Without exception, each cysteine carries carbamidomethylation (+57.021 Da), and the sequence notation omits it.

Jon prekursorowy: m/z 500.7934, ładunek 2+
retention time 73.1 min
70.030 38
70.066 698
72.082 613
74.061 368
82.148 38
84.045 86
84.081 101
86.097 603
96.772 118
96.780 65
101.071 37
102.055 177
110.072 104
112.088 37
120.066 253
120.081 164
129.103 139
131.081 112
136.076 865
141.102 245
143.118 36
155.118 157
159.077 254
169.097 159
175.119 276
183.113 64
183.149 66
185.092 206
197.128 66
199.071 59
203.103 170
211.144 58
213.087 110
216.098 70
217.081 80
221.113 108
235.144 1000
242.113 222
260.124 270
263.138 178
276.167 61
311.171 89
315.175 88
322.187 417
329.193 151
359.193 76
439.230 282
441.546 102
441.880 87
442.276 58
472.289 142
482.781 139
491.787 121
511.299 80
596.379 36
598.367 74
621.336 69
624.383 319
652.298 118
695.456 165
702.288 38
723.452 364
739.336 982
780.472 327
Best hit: TGRPVLVGTT, 0.99
Monoisotopic mass: 999.5713 Da
Precursor mass error: +1.0 ppm
Peptide ends: one end was not made by the enzyme
Order taken from the database: T1-G2, P4-V5
Ion assignments: 120.066 (y1), 221.113 (y2), 159.077 (b2), 315.175 (b3), 511.299 (b5), 624.383 (b6), 723.452 (b7), 780.472 (b8), 102.055 (y1-H2O), 203.103 (y2-H2O), 260.124 (y3-H2O), 359.193 (y4-H2O), 74.061 (a1), 131.081 (a2), 695.456 (a7), 491.787 (p-H2O++), 70.066 (immonium P), 72.082 (immonium V), 86.097 (immonium L/I), 112.088 (immonium R-NH3)

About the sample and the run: Experimental condition: organism: Synechococcus; treatment: cyanophage infection. Digestion: trypsin. The mass spectrometer used was Q Exactive, with HCD as the fragmentation method.